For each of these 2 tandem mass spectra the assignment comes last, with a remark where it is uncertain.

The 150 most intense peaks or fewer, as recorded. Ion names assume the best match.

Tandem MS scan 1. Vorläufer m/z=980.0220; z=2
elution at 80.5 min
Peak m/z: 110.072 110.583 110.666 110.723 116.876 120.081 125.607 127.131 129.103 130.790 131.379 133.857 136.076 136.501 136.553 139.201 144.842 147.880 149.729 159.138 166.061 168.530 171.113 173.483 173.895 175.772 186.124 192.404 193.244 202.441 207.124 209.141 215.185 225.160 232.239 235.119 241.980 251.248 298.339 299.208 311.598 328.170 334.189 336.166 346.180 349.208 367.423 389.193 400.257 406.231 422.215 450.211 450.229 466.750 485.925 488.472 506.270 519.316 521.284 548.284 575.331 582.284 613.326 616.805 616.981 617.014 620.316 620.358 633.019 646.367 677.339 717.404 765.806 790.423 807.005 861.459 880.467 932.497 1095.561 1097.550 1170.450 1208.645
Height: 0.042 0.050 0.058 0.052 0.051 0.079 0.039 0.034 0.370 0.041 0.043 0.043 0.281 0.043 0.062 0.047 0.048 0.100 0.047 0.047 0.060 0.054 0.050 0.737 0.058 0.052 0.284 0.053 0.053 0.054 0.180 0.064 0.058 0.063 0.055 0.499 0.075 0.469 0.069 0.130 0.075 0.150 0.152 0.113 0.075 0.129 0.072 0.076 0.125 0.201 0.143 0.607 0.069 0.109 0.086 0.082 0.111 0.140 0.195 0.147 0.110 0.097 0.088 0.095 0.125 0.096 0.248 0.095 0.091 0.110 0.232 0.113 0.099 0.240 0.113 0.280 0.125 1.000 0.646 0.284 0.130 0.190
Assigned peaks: 932.497 y7+ | 613.326 b5+
Likeliest peptide: VEVERDNLAEDIMRLR picked at isotope +1 [0.35] / other [0.65]

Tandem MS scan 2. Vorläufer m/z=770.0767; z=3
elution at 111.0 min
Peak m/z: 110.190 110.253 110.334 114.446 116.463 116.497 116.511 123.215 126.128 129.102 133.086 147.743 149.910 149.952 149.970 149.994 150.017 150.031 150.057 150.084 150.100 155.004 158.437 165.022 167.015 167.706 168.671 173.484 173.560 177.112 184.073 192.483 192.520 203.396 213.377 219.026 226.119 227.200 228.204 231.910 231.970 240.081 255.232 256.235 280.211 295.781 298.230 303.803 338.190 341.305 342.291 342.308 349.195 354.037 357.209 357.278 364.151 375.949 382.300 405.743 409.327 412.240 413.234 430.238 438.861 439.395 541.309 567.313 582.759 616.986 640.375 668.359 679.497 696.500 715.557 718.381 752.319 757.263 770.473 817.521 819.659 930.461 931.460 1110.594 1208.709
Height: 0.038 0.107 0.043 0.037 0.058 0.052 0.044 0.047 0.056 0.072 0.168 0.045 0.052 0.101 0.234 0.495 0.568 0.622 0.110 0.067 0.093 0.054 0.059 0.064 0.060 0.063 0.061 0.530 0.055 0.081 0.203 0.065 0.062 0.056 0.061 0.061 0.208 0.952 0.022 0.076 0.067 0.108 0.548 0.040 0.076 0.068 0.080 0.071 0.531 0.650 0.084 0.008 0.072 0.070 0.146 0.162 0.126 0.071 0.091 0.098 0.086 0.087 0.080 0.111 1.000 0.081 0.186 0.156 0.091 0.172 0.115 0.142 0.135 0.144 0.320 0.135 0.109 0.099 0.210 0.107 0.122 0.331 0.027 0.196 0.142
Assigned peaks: 338.190 y5++ | 930.461 b8+ | 129.102 y1-H2O+ | 931.460 b8+ M+1
Likeliest peptide: HSQFIGYPITLFVEKERDK picked at isotope +1 [0.40] / VGGQDSAGDLMIRNIQLKHAGK [0.05] / other [0.55]
More than one peptide fits the precursor and some of the fragments.

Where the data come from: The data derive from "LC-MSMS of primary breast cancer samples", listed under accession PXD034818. Sample species: Homo sapiens. Conditions of this sample: material: primary breast tumour tissue; clinical group: breast cancer; treatment: none (no chemotherapy before resection); extract: MHC class I-associated peptides. The protease here was trypsin. Mass spectrometer: Orbitrap Fusion.